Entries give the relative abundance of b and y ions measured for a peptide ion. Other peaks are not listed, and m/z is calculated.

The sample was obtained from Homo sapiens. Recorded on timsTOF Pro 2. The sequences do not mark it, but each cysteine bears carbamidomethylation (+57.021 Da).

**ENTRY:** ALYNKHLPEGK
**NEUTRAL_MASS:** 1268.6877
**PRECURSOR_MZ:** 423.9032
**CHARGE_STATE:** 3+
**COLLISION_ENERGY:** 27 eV
215.6185/100 [y4 2+]
430.2296/88 [y4]
680.3726/72 [y6]
204.1343/52 [y2]
543.3137/43 [y5]
590.3297/42 [b5]
333.1768/32 [y3]
461.7589/24 [y8 2+]
404.7374/20 [y7 2+]
543.2905/10 [y9 2+]

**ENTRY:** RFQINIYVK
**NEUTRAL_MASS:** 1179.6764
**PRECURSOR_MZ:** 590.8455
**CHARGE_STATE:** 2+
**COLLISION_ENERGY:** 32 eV
659.3624/100 [b5]
432.2354/85 [b3]
772.4464/78 [b6]
409.2445/63 [y3]
545.3195/59 [b4]
1034.5781/50 [b8]
935.5098/29 [b7]

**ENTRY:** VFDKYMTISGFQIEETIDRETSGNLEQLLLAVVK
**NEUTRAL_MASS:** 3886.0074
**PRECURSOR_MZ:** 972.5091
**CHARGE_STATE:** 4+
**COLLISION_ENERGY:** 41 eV
998.5016/100 [b8]
642.4549/71 [y6]
709.3447/65 [b12 2+]
645.3154/61 [b11 2+]
620.3872/59 [y11 2+]
784.3698/59 [b6]
999.5651/57 [y18 2+]
345.2496/55 [y3]
1235.6736/54 [y22 2+]
1401.7478/54 [y25 2+]
1179.1316/52 [y21 2+]
1125.7241/50 [y10]
1289.6234/50 [b11]
1012.6401/47 [y9]
1114.6102/46 [y20 2+]
1252.6044/46 [b21 2+]
1137.5592/42 [b19 2+]
1296.1204/40 [b22 2+]
529.3708/33 [y5]
1085.5336/33 [b9]
416.2867/32 [y4]
1142.5551/29 [b10]
1623.2872/28 [b28 2+]
1381.6526/27 [b24 2+]
490.2660/26 [b4]
1530.7661/26 [b13]
1445.2638/25 [y26 2+]
883.5975/24 [y8]
1202.0804/24 [b20 2+]
1299.7029/23 [y23 2+]
442.3024/22 [y8 2+]
571.7812/22 [b10 2+]
653.3293/22 [b5]
1050.0890/21 [y19 2+]
885.4175/20 [b7]
1438.1946/19 [b25 2+]
246.1812/16 [y2]
1296.7886/11 [y12]
1502.7158/11 [b26 2+]
765.8867/10 [b13 2+]
755.5389/9 [y7]
1239.7671/9 [y11]
1417.6820/9 [b12]

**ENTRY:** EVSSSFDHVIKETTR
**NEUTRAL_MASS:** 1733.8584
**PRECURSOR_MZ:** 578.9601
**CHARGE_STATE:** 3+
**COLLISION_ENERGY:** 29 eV
317.6796/100 [y5 2+]
710.3650/99 [y12 2+]
492.2853/97 [y8 2+]
747.4359/86 [y6]
506.2569/83 [y4]
634.3519/82 [y5]
623.3329/74 [y10 2+]
1098.5902/70 [y9]
276.1666/68 [y2]
374.2216/58 [y6 2+]
753.8810/54 [y13 2+]
377.2143/53 [y3]
846.5043/47 [y7]
423.7558/42 [y7 2+]
549.7988/42 [y9 2+]
666.8489/37 [y11 2+]
1229.6161/37 [b11]
229.1183/30 [b2]
1245.6586/30 [y10]
983.5632/16 [y8]
316.1503/13 [b3]

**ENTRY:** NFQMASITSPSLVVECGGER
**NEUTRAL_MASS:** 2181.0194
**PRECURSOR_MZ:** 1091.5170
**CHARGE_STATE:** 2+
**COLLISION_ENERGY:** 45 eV
521.2177/100 [b4]
390.1772/95 [b3]
592.2548/94 [b5]
707.2777/92 [y6]
1390.6631/89 [y13]
1202.5834/83 [y11]
1289.6155/70 [y12]
679.2868/68 [b6]
1105.5306/64 [y10]
578.2351/58 [y5]
806.3461/58 [y7]
893.4186/50 [b8]
361.1830/33 [y3]
1590.7792/33 [y15]
1661.8163/30 [y16]
792.3709/18 [b7]
1475.7562/17 [b14]
262.1186/15 [b2]
980.4506/15 [b9]

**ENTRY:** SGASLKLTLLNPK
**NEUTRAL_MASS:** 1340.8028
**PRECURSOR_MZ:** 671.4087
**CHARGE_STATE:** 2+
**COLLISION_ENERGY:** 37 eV
358.2085/100 [y3]
685.4243/91 [y6]
244.1656/74 [y2]
544.3090/57 [b6]
416.2140/55 [b5]
471.2926/55 [y4]
871.5247/54 [b9]
926.6033/44 [y8]
798.5084/41 [y7]
657.3930/40 [b7]
303.1299/36 [b4]
584.3766/26 [y5]
1098.6517/26 [b11]
984.6088/22 [b10]
1039.6874/20 [y9]
758.4407/9 [b8]

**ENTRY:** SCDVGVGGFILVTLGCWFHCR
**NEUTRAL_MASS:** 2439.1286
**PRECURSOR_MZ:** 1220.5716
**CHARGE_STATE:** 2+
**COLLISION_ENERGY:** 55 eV
1022.4083/100 [y7]
1135.4924/65 [y8]
1105.5347/45 [b11]
1204.6030/31 [b12]
519.1868/30 [b5]
618.2552/30 [b6]
1448.6926/30 [y11]
1236.5400/28 [y9]
992.4506/26 [b10]
1561.7766/13 [y12]
363.0969/12 [b3]
619.2769/11 [y4]

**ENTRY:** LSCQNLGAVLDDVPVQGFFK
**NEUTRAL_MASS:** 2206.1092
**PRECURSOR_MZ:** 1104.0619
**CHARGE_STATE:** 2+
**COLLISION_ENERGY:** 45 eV
822.4509/100 [y7]
844.3982/72 [b8]
626.3297/54 [y5]
1491.7842/54 [y14]
1581.7941/41 [b15]
1056.5507/38 [b10]
603.2555/37 [b5]
1604.8683/35 [y15]
1434.7627/31 [y13]
1286.6045/25 [b12]
921.5193/24 [y8]
1171.5776/24 [b11]
773.3610/23 [b7]
1264.6572/21 [y11]
1363.7256/21 [y12]
498.2711/14 [y4]
943.4666/12 [b9]
1151.5731/12 [y10]
716.3396/11 [b6]
1385.6730/11 [b13]
1036.5463/10 [y9]

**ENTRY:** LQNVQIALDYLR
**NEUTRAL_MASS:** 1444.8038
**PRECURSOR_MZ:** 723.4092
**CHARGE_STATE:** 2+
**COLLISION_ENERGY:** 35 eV
991.5571/100 [y8]
566.2933/99 [y4]
242.1499/90 [b2]
863.4985/82 [y7]
356.1928/72 [b3]
1090.6255/65 [y9]
583.3198/59 [b5]
679.3774/52 [y5]
451.2664/49 [y3]
750.4145/44 [y6]
1204.6685/37 [y10]
288.2030/37 [y2]
455.2613/31 [b4]
696.4039/9 [b6]